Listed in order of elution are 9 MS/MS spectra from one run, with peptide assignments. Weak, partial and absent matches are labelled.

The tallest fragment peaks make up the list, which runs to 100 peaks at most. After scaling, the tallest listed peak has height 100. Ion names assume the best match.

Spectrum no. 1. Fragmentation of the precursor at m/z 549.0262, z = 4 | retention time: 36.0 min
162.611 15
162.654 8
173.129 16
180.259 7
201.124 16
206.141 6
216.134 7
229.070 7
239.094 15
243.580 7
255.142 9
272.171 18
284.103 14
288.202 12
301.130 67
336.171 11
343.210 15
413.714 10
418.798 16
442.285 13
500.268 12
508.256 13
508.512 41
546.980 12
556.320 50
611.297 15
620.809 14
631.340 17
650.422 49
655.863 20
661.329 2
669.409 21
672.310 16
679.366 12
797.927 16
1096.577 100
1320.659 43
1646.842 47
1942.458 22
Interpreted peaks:
- y2-NH3, 255.142
- y2, 272.171
- b2, 301.130
- y3, 343.210
- y4, 442.285
- y18^4, 508.256
- y5, 556.320
- y12-H3PO4^2, 655.863
- y11^2, 661.329
- y6, 669.409
- b6, 672.310
- y15-H3PO4^2, 797.927
Best match: YHSLGNISKS[Phospho]NDKINVAPR
Conf.: low
Could also be: YHSLGNIS[Phospho]KSNDKINVAPR (low)

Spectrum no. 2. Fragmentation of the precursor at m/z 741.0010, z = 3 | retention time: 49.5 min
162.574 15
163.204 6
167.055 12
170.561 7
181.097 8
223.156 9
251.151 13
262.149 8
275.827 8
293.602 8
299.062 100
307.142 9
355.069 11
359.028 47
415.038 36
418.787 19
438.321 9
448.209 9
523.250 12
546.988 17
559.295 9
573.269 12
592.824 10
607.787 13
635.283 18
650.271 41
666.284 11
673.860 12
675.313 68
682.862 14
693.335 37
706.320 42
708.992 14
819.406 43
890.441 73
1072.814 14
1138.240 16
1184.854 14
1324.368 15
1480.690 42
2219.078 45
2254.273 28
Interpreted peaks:
- y2, 307.142
- y10-NH3^2, 523.250
- y5, 635.283
- b13^2, 666.284
- b7-H2O, 675.313
- b7, 693.335
- y6, 706.320
- y7, 819.406
- y8, 890.441
Best match: QHTSPAAPTTS[Phospho]TAALAQEAC[Carbamidomethyl]K
Conf.: very low
Could also be: QHTSPAAPTTST[Phospho]AALAQEAC[Carbamidomethyl]K (very low); QHTSPAAPTT[Phospho]STAALAQEAC[Carbamidomethyl]K (very low); QHTSPAAPT[Phospho]TSTAALAQEAC[Carbamidomethyl]K (very low)

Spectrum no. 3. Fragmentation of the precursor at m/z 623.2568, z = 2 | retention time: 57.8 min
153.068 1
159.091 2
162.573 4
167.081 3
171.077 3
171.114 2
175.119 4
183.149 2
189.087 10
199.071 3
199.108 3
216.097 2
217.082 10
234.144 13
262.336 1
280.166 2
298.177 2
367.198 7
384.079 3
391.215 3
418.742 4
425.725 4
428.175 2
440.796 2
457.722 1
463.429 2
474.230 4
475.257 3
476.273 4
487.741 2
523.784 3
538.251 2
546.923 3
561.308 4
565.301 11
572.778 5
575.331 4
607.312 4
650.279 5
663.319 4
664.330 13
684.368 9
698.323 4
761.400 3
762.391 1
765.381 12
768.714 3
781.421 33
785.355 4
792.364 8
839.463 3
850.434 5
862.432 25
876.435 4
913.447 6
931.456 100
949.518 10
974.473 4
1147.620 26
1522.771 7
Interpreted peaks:
- PT-CO internal, 171.114
- a2, 189.087
- b2-H2O, 199.071
- PT internal, 199.108
- b2, 217.082
- y2, 234.144
- b3, 384.079
- y4, 476.273
- y5, 607.312
- y6, 664.330
- y7, 765.381
- b8-H3PO4, 785.355
- y8, 862.432
- y9-H3PO4, 931.456
Best match: SES[Phospho]PTGMLESK
Conf.: high
PTMs: phosphorylation on S3; Calculated mass: 1244.4996 Da; Error: -0.4 ppm; Share of listed intensity explained: 48%; Backbone bonds with an ion: 7 of 10; Residues whose order the peaks leave open: S1-E2, L8-E9, S10-K11

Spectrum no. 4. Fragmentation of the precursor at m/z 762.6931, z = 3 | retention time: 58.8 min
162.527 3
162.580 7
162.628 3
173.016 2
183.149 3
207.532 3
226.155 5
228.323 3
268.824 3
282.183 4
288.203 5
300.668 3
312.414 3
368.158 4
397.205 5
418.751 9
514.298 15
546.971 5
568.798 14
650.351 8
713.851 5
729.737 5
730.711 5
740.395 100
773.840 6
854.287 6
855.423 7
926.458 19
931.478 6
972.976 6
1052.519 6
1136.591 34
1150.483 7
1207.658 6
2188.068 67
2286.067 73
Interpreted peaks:
- PK internal, 226.155
- API internal, 282.183
- y2, 288.203
- PIAD internal, 397.205
- y4, 514.298
- y10^2, 568.798
- y6, 740.395
- b14^2, 773.840
- b7, 854.287
- y7, 855.423
- y8, 926.458
- y18-H3PO4^2, 972.976
- y10, 1136.591
- b10, 1150.483
- parent, 2286.067
Best match: DKGS[Phospho]QEEPKAPIADPEPELR
Conf.: fairly high
PTMs: phosphorylation on S4; Calculated mass: 2285.0577 Da; Error: -0.1 ppm; Share of listed intensity explained: 66%; Backbone bonds with an ion: 7 of 19; Residues whose order the peaks leave open: D1-E7, P8-A10, P11-I12, P15-E16, P17-E18, L19-R20

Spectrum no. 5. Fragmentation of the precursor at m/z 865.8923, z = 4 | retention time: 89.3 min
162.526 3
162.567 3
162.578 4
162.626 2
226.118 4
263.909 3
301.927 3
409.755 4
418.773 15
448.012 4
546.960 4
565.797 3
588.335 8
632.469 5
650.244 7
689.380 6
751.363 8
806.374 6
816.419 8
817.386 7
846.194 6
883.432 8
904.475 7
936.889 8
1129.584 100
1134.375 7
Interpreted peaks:
- PQ internal, 226.118
- y6, 588.335
- y7, 689.380
- y9, 904.475
- y11, 1129.584
Best match: GTPVQHS[Phospho]PVDGEC[Carbamidomethyl]LEGEMIQSPQQSTPSSGLK
Conf.: very low
Could also be: GT[Phospho]PVQHSPVDGEC[Carbamidomethyl]LEGEMIQSPQQSTPSSGLK (very low); GTPVQHSPVDGEC[Carbamidomethyl]LEGEMIQS[Phospho]PQQSTPSSGLK (very low)

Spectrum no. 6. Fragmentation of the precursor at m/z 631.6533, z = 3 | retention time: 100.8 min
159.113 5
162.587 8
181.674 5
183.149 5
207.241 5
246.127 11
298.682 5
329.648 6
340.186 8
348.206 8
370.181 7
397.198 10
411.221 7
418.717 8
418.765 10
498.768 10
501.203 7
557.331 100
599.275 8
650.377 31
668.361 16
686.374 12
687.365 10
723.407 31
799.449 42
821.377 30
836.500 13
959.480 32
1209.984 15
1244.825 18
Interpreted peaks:
- LEP internal, 340.186
- PLEA internal, 411.221
- b9-H3PO4^2, 498.768
- y5, 557.331
- y6-H2O, 668.361
- y6, 686.374
- b7-H3PO4, 723.407
- y7, 799.449
- b7, 821.377
- b8-H3PO4, 836.500
- y8, 959.480
Best match: VKSES[Phospho]PIIC[Carbamidomethyl]LEPLEAK
Conf.: medium
Could also be: VKS[Phospho]ESPIIC[Carbamidomethyl]LEPLEAK (very low)

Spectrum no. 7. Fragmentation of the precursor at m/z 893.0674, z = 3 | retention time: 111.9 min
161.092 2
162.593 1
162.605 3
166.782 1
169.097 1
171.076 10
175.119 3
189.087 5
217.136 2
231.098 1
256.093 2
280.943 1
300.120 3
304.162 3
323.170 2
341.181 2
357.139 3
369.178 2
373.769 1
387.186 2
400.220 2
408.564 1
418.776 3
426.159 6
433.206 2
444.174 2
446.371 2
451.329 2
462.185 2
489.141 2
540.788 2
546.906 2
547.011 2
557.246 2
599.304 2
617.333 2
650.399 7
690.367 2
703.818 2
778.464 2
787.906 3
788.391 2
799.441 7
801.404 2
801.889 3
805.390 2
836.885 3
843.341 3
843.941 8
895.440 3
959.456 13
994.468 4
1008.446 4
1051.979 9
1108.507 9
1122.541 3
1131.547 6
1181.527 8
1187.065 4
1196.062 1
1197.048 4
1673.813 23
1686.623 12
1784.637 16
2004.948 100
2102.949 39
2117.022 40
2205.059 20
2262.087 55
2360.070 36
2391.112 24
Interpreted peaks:
- a2, 161.092
- b2-H2O, 171.076
- y1, 175.119
- b2, 189.087
- TE internal, 231.098
- b3-H2O, 300.120
- y2, 304.162
- b4-H2O, 357.139
- EGSI internal, 387.186
- y6^2, 400.220
- y3, 433.206
- b5-H2O, 444.174
- b5, 462.185
- b6-H2O, 557.246
- y10-H3PO4^2, 599.304
- y11-H2O^2, 703.818
- y13-H3PO4^2, 787.906
- y6, 799.441
- y13^2, 836.885
- y16-H3PO4^2, 959.456
- y16^2, 1008.446
- y17^2, 1051.979
- y18^2, 1108.507
- y20-H3PO4^2, 1131.547
- y21-H3PO4^2, 1196.062
- y17-H3PO4, 2004.948
- y17, 2102.949
- y19-H3PO4, 2205.059
- y20-H3PO4, 2262.087
- y20, 2360.070
- y21-H3PO4, 2391.112
Best match: STEGSISEDVFTESELS[Phospho]PIREER
Conf.: medium
Could also be: STEGSISEDVFTES[Phospho]ELSPIREER (very low); STEGSISEDVFT[Phospho]ESELSPIREER (very low)

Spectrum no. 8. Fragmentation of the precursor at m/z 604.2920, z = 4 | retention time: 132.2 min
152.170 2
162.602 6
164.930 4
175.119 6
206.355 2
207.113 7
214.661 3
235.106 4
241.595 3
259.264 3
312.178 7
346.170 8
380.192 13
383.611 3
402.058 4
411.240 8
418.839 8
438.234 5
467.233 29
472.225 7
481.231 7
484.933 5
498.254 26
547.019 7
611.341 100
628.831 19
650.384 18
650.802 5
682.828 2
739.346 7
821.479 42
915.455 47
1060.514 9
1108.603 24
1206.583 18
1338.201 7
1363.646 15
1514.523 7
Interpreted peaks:
- y1, 175.119
- SF-CO internal, 207.113
- SF internal, 235.106
- y2, 312.178
- b3, 380.192
- y6^2, 411.240
- y3-NH3, 481.231
- y12^3, 484.933
- y3, 498.254
- y4, 611.341
- y10^2, 628.831
- y6, 821.479
- b11-H3PO4, 1060.514
Best match: ELHLGMGGS[Phospho]PVSFSNPILWHR
Conf.: fairly high
PTMs: phosphorylation on S9; Calculated mass: 2413.1402 Da; Error: -0.6 ppm; Share of listed intensity explained: 51%; Backbone bonds with an ion: 8 of 20; Residues whose order the peaks leave open: E1-H3, L4-S9, P10-V11, S12-N15, P16-I17

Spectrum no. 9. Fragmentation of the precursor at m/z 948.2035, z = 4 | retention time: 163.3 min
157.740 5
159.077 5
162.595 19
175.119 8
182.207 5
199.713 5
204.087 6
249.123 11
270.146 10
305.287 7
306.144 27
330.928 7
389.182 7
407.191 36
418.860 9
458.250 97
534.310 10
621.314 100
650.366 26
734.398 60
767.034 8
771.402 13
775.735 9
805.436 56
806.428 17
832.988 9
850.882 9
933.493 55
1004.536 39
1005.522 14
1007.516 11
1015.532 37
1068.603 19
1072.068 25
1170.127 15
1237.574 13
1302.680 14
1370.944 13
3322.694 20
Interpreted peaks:
- b2, 159.077
- y1, 175.119
- FT internal, 249.123
- TPA internal, 270.146
- b3, 306.144
- b4-H2O, 389.182
- b4, 407.191
- y3, 458.250
- y4, 621.314
- y5, 734.398
- b8-H2O, 771.402
- y6, 805.436
- y7, 933.493
- y8, 1004.536
- y18^2, 1015.532
- y19^2, 1072.068
- y21^2, 1170.127
- y11, 1302.680
Best match: SAFTPATLSGSS[Phospho]PS[Phospho]PVLGQGEKVEGLQAQALYPWR
Conf.: very low
Could also be: SAFTPATLSGS[Phospho]S[Phospho]PSPVLGQGEKVEGLQAQALYPWR (very low); SAFTPATLSGS[Phospho]SPS[Phospho]PVLGQGEKVEGLQAQALYPWR (very low); SAFTPAT[Phospho]LSGSS[Phospho]PSPVLGQGEKVEGLQAQALYPWR (very low)

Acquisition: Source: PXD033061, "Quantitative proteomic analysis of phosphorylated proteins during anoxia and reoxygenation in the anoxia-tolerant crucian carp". Taxon: Carassius carassius. The sample: material: brain; extract: phosphopeptides (TiO2 enrichment). The sample was digested using trypsin. MS instrument: Q Exactive.